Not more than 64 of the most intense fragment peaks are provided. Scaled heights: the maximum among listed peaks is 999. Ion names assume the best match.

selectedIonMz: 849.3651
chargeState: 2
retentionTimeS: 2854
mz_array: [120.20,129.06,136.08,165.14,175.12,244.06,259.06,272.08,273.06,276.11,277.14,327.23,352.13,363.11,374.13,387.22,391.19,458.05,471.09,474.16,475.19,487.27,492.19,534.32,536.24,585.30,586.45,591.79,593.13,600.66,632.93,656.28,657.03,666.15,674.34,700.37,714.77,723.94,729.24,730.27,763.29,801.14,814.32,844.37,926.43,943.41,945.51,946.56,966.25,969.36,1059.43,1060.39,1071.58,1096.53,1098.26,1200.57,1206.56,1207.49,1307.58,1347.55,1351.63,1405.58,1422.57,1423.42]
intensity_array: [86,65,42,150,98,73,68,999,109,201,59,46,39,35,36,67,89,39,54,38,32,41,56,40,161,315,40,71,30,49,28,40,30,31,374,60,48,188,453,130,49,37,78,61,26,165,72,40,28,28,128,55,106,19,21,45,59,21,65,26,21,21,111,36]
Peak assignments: 175.12 -> y1, 259.06 -> b2-NH3, 272.08 -> y2, 276.11 -> b2, 363.11 -> a3, 374.13 -> b3-NH3, 387.22 -> y3, 391.19 -> b3, 474.16 -> b4-H2O, 492.19 -> b4, 729.24 -> y6, 730.27 -> y6 iso1, 844.37 -> y7, 945.51 -> y8, 946.56 -> y8 iso1, 969.36 -> b8, 1059.43 -> y9, 1060.39 -> y9 iso1, 1206.56 -> y10, 1207.49 -> y10 iso1, 1307.58 -> y11, 1405.58 -> y12-NH3, 1422.57 -> y12, 1423.42 -> y12 iso1
Best match: FQDTFNTDPNMDPR
Estimated confidence: almost certain
Theoretical neutral mass: 1696.7151 Da; Error: +0.3 ppm; Explained intensity: 50%; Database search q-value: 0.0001; Order not shown by the fragments: F1-Q2, P9-M11

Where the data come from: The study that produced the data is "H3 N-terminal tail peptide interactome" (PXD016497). Species sampled: Xenopus laevis. Sample conditions: material: egg extract; extract: biotinylated H3.3 N-terminal tail peptide pull-down, streptavidin beads. For digestion, trypsin was used. Instrument: Orbitrap Fusion (fragmentation by HCD). MS2 resolution: low (0.5 m/z tolerance).